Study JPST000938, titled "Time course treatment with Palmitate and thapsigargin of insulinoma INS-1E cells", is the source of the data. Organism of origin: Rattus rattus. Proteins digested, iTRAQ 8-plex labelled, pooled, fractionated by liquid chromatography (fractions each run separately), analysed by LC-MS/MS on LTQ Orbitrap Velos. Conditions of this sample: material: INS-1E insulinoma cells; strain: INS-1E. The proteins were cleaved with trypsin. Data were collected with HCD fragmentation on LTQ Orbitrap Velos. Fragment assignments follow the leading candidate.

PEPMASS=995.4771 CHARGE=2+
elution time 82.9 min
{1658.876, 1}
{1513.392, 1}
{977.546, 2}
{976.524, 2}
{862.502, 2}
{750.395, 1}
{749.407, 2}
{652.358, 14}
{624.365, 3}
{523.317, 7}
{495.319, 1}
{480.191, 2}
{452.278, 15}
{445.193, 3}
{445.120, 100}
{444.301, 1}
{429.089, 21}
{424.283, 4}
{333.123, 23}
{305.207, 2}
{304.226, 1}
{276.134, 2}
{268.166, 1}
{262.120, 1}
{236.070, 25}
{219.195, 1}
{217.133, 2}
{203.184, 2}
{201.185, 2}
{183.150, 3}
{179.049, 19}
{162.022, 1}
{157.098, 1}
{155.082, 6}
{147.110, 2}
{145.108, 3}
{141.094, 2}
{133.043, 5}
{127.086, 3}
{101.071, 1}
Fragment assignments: 179.049 y1 | 236.070 y2 | 333.123 y3 | 480.191 y4 | 452.278 b1 | 523.317 b2 | 652.358 b3 | 749.407 b4 | 862.502 b5 | 976.524 b7 | 424.283 a1 | 495.319 a2 | 624.365 a3 | 127.086 internal PG-CO | 155.082 internal PG | 262.120 internal GGF | 268.166 internal PIG | 276.134 internal FQ | 101.071 imm(Q) | 133.043 imm(C(cam)) | 305.207 whole tag
Potential peptides: {"[+304.2054]-FAEPIGGFQC[+57.0215]VFPGC[+57.0215]": "99%"}
Mods: an iTRAQ 8-plex tag on the N-terminus, carbamidomethylation on C10 and carbamidomethylation on C15
Elemental formula: C84[13C]7H132N21[15N]O24S2
Matched intensity: 48%
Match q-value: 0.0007
Observed mass: 1988.940 Da
Stretches of unproven order: F8-V11